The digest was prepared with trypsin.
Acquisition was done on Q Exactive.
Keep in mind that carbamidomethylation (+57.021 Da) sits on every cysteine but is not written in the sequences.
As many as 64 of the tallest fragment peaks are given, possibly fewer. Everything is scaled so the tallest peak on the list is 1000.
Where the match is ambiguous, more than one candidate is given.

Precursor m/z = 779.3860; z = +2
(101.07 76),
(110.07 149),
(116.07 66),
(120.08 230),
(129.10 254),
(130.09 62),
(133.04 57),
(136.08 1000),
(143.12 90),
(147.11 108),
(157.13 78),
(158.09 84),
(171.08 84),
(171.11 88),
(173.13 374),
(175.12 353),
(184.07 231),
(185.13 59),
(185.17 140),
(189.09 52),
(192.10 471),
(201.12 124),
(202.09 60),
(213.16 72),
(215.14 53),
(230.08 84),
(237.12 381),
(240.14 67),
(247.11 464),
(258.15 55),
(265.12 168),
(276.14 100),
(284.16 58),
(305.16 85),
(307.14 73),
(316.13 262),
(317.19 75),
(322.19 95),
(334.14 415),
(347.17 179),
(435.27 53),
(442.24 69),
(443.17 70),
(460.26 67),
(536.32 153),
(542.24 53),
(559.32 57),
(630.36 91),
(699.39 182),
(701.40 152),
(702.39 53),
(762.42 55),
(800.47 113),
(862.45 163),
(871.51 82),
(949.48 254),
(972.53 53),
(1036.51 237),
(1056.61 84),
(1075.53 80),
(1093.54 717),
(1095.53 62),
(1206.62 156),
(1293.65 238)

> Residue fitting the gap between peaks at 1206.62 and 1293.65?
The separation is 87.03, consistent with serine (S) at residue mass 87.03.

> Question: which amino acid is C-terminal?
Arginine, i.e. R.

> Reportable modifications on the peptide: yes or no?
Nope.

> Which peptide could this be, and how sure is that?
YTSLGSSYYTIFR - high, 99%

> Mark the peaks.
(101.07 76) unassigned,
(110.07 149) unassigned,
(116.07 66) unassigned,
(120.08 230) immonium F,
(129.10 254) unassigned,
(130.09 62) unassigned,
(133.04 57) unassigned,
(136.08 1000) immonium Y,
(143.12 90) internal-LG-28,
(147.11 108) unassigned,
(157.13 78) unassigned,
(158.09 84) y1-17,
(171.08 84) internal-TS-18,
(171.11 88) internal-LG,
(173.13 374) internal-SL-28,
(175.12 353) y1,
(184.07 231) unassigned,
(185.13 59) unassigned,
(185.17 140) unassigned,
(189.09 52) internal-TS,
(192.10 471) unassigned,
(201.12 124) internal-SL,
(202.09 60) unassigned,
(213.16 72) unassigned,
(215.14 53) internal-TI,
(230.08 84) unassigned,
(237.12 381) a2,
(240.14 67) internal-SLG-18,
(247.11 464) b2-18,
(258.15 55) internal-SLG,
(265.12 168) b2,
(276.14 100) unassigned,
(284.16 58) unassigned,
(305.16 85) y2-17,
(307.14 73) unassigned,
(316.13 262) unassigned,
(317.19 75) unassigned,
(322.19 95) y2,
(334.14 415) b3-18,
(347.17 179) unassigned,
(435.27 53) y3,
(442.24 69) unassigned,
(443.17 70) unassigned,
(460.26 67) unassigned,
(536.32 153) y4,
(542.24 53) unassigned,
(559.32 57) unassigned,
(630.36 91) unassigned,
(699.39 182) y5,
(701.40 152) unassigned,
(702.39 53) unassigned,
(762.42 55) unassigned,
(800.47 113) unassigned,
(862.45 163) y6,
(871.51 82) unassigned,
(949.48 254) y7,
(972.53 53) unassigned,
(1036.51 237) y8,
(1056.61 84) unassigned,
(1075.53 80) y9-18,
(1093.54 717) y9,
(1095.53 62) unassigned,
(1206.62 156) y10,
(1293.65 238) y11

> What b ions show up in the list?
b2.

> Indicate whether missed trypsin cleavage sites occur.
Missed sites: 0.